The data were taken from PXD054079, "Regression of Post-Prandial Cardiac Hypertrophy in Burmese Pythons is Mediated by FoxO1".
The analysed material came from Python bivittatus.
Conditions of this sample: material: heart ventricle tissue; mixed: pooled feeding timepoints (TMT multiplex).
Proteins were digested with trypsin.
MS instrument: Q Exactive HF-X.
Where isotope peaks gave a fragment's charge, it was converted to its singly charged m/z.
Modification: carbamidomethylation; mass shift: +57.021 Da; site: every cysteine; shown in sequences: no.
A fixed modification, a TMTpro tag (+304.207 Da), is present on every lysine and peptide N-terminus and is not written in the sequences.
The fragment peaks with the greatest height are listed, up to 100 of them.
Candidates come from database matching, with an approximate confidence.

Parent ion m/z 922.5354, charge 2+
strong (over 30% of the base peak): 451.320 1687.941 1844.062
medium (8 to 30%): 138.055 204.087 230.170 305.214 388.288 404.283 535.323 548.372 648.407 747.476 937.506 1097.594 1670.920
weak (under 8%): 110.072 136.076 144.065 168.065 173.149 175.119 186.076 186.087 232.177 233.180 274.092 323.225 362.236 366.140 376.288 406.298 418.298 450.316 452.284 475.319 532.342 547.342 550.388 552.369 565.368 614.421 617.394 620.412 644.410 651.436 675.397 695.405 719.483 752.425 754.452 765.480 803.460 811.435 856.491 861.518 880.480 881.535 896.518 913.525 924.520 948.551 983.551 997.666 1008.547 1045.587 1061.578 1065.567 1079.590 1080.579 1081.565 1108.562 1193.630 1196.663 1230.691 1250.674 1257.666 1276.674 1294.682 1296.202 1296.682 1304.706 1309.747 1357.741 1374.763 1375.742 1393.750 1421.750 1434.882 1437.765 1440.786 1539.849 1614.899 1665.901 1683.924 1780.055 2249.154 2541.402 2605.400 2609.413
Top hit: VMLVNSMNTVK
ID confidence: 99%
Monoisotopic mass: 1843.0557 Da
Error: +0.3 ppm
Bond coverage: 10 of 10
Source protein: Vinculin (VCL, A0A9F2N7E9)
Residues: 189-199
Species: Python bivittatus
Precursor neutral mass: 1843.056 Da
Stretches of unproven order: none
Annotated peaks: 305.214: cleaved tag, 376.288: a1, 404.283: b1, 451.320: y1, 535.323: b2, 550.388: y2, 620.412: a3, 648.407: b3, 651.436: y3, 719.483: a4, 747.476: b4, 765.480: y4, 861.518: b5, 896.518: y5, 913.525: p-H2O++, 948.551: b6, 983.551: y6, 1061.578: b7-H2O, 1079.590: b7, 1097.594: y7, 1193.630: b8, 1196.663: y8, 1276.674: b9-H2O, 1294.682: b9, 1309.747: y9, 1375.742: b10-H2O, 1393.750: b10, 1440.786: y10, 1844.062: p